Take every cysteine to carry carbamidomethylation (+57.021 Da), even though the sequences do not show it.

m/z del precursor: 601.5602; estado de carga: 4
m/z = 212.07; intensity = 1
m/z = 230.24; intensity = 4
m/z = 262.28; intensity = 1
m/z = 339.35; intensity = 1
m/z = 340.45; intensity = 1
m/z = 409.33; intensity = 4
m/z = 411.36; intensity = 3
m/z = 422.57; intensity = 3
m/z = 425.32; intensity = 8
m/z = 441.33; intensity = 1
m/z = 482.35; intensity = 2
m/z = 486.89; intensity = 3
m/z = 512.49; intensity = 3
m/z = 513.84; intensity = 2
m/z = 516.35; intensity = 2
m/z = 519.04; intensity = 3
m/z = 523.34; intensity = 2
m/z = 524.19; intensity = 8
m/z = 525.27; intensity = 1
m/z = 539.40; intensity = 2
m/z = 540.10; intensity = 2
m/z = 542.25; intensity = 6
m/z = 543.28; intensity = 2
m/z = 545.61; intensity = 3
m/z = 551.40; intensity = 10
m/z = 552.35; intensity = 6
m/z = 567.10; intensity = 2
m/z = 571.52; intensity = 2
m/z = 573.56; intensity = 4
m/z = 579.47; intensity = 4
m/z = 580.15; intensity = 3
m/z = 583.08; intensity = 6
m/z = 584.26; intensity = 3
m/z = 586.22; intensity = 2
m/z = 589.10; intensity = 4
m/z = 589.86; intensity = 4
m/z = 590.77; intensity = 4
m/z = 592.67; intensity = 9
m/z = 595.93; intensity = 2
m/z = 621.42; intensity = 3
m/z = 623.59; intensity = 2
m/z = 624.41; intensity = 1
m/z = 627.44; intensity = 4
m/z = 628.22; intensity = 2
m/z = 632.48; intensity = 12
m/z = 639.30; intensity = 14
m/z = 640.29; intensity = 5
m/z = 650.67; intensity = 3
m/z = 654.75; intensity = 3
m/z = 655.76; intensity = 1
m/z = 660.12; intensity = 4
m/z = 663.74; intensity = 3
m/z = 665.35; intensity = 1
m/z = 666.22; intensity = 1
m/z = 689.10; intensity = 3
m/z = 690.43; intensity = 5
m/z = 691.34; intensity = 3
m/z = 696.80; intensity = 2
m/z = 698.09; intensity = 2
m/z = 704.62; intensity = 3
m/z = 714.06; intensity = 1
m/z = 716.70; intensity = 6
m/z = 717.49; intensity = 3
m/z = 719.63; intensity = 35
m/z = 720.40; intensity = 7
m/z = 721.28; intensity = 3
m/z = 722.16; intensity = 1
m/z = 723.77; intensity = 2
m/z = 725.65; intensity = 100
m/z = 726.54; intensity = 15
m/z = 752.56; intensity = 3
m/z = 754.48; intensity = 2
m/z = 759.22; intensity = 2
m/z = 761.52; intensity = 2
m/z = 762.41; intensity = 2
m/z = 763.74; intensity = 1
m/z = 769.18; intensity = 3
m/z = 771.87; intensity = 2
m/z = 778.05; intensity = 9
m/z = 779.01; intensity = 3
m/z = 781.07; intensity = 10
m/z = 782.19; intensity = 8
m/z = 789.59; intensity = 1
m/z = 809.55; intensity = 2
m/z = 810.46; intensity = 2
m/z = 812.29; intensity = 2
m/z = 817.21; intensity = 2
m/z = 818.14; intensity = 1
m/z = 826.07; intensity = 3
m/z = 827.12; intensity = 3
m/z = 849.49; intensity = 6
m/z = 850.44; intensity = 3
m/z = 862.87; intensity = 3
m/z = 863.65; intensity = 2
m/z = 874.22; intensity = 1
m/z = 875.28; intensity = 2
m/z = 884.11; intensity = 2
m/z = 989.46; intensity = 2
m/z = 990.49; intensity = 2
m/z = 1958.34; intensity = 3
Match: TKPDHTYEIIKDLPIDDFSR
Est. probability: 99%
Modified residues: none | Calculated monoisotopic mass: 2402.2118 Da | Precursor error: -0.0 ppm | Share of listed intensity explained: 48% | Bonds covered: 10 of 19 | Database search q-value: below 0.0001 | Observed mass: 2402.212 Da | Order taken from the database: T1-K2, P3-H5, T6-Y7, I10-L13, F18-R20
Peak labels: y3 409.33, y4 524.19, y5 639.30, y6 752.56, y7 849.49, y11++ 660.12, y12++ 716.70, y13++ 781.07, y18+++ 725.65, b2 230.24, b5 579.47, b8++ 486.89, b13++ 778.05, y18-H2O+++ 719.63, a5 or b14+++ 551.40, y4 13C 525.27, y5 13C 640.29, y7 13C 850.44

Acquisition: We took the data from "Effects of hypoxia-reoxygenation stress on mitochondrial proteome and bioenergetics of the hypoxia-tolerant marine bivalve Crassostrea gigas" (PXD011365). Sample: Magallana gigas. Digestion of the proteins employed trypsin. Low-resolution MS/MS; allow 0.5 m/z on fragment masses.